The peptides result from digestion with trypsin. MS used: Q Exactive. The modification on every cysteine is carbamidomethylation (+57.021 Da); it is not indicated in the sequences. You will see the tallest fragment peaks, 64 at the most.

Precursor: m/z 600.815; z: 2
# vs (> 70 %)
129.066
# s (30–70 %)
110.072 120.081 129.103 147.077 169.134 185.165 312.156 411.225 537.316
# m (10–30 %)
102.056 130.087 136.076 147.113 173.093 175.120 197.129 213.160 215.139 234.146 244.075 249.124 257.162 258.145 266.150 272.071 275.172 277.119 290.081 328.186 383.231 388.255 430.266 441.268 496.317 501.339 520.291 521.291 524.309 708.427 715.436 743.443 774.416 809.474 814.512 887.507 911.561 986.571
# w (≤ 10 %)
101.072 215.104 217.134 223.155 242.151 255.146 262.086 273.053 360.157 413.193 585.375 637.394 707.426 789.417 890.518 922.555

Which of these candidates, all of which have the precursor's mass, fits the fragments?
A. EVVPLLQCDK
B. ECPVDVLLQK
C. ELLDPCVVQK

The answer is B.

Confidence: firm
Peak labels: 129.103 = y1-18, 715.436 = y6, 102.056 = a1, 911.561 = y8, 388.255 = y3, 147.113 = y1, 258.145 = y2-17, 290.081 = b2, 130.087 = y1-17, 275.172 = y2, 272.071 = b2-18, 501.339 = y4, 257.162 = y2-18, 814.512 = y7, 101.072 = Imm-Q, 262.086 = a2